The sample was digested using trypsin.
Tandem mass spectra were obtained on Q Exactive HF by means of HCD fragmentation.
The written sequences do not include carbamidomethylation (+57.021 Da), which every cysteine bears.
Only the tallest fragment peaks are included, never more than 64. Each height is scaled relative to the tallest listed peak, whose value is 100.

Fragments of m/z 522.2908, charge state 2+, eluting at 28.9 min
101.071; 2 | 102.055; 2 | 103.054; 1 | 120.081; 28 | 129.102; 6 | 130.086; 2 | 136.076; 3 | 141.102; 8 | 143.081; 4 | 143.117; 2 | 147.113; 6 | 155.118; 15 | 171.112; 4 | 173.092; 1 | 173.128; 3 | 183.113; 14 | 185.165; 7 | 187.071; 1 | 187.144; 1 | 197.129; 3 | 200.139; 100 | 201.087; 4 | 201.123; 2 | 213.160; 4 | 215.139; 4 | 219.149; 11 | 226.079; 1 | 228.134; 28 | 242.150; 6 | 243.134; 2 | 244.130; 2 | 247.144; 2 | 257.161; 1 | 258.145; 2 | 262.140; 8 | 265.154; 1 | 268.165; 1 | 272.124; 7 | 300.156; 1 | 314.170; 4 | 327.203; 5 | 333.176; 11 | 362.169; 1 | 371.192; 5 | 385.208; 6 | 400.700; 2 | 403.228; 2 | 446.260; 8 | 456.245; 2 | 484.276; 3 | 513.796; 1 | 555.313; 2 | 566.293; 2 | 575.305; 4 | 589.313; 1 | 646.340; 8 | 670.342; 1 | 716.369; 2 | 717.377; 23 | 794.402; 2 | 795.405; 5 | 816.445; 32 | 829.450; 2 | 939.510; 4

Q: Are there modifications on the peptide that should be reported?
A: The answer is no.

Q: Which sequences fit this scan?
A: NIVAAELADK
Match confidence: 99%

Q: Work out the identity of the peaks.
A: 102.055 Imm-E, 129.102 y1-H2O+, 130.086 y1-NH3+, 143.081 AA internal, 143.117 VA-CO internal, 147.113 y1+, 171.112 VA internal, 173.092 AE-CO internal, 185.165 IV-CO internal, 187.071 AD internal, 200.139 a2+, 201.087 AE internal, 213.160 IV internal, 215.139 EL-CO internal, 228.134 b2+, 242.150 VAA internal, 243.134 EL internal, 244.130 y2-H2O+, 262.140 y2+, 272.124 AAE internal, 300.156 LAD internal, 314.170 AEL internal, 327.203 b3+, 333.176 y3+, 371.192 VAAE internal, 385.208 AAEL internal, 446.260 y4+, 575.305 y5+, 646.340 y6+, 717.377 y7+, 816.445 y8+

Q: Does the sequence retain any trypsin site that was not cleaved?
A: Missed cleavages: none.

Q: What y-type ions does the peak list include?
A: y1, y2, y3, y4, y5, y6, y7 and y8.

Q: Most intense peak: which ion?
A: m/z 200.139 is due to a2+, that is, the first 2 residues (NI), charge 1+, minus CO.